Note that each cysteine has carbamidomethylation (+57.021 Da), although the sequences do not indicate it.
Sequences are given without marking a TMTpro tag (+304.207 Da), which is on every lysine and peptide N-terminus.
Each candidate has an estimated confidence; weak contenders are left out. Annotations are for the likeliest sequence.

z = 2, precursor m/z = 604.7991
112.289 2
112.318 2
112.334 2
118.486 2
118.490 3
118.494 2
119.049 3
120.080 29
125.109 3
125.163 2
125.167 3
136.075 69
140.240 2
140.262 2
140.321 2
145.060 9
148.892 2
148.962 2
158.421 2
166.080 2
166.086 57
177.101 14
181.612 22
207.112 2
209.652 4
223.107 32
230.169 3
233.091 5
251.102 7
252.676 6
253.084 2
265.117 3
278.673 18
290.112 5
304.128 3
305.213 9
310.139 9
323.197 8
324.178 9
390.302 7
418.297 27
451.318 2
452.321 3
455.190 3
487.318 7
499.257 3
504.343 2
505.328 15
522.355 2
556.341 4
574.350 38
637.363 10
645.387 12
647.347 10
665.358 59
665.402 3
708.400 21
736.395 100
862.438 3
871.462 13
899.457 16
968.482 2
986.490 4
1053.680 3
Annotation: 166.086 y1, 223.107 y2, 310.139 y3, 418.297 b1, 505.328 b2, 665.358 b3, 736.395 b4, 899.457 b5, 986.490 b6, 455.190 y4-H2O, 487.318 b2-H2O, 647.347 b3-H2O, 968.482 b6-H2O, 390.302 a1, 637.363 a3, 708.400 a4, 871.462 a5, 145.060 SG internal, 233.091 YS-H2O internal, 251.102 YS internal, 120.080 imm F, 136.075 imm Y, 305.213 intact tag
Proposed peptide: LSCAYSGF
Reliability: confident, 99%
Could also be: nothing close
Elemental formula: C48[13C]7H82N10[15N]2O16S; Precursor mass error: -2.6 ppm; Bond coverage: 7 of 7; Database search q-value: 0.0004; Observed mass: 1207.584 Da; Specificity: one end was not made by the enzyme; Residues whose order the peaks leave open: none

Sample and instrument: organism=Homo sapiens. Enzyme: trypsin. MS instrument: Orbitrap Eclipse | fragmentation: HCD.